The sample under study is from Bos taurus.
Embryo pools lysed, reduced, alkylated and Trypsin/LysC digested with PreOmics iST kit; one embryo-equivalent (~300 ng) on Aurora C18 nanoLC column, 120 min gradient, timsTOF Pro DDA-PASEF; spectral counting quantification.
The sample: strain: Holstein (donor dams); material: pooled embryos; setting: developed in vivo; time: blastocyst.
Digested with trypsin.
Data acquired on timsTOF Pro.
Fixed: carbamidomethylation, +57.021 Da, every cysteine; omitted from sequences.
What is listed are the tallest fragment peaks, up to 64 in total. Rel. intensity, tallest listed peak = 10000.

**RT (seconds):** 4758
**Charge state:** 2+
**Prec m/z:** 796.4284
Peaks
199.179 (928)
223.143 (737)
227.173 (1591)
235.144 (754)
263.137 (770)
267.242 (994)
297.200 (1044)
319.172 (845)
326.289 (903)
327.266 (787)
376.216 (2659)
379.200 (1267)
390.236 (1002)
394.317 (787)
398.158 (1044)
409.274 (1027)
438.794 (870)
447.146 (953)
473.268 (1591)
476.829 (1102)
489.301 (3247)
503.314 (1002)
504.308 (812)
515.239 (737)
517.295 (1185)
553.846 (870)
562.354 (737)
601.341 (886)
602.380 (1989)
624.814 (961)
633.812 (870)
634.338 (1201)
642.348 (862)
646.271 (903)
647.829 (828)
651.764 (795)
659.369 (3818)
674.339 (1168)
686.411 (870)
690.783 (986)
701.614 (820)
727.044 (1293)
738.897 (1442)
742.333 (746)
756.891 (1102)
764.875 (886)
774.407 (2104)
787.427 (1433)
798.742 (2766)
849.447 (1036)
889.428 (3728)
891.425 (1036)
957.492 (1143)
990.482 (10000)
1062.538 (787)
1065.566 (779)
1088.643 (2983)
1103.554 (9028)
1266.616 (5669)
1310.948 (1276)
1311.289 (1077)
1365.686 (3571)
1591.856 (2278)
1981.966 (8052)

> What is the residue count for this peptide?
The peptide is 14 residues long.

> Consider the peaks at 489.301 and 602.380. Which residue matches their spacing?
The residue mass of leucine or isoleucine (L/I) is 113.084, which matches the gap of 113.079.

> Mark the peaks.
mz,ion
319.172,y3
659.369,y6
774.407,y7
889.428,y8
990.482,y9
1103.554,y10
1266.616,y11
633.812,y11^2+
1365.686,y12
227.173,b2
489.301,b4
602.380,b5
642.348,y6-NH3
624.814,y11-H2O^2+
674.339,y12-H2O^2+
199.179,a2
787.427,precursor-H2O^2+
1591.856,precursor
263.137,int. VY

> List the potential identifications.
#1 LLVYITDDNLLSGR (99%)

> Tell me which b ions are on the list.
b2, b4 and b5.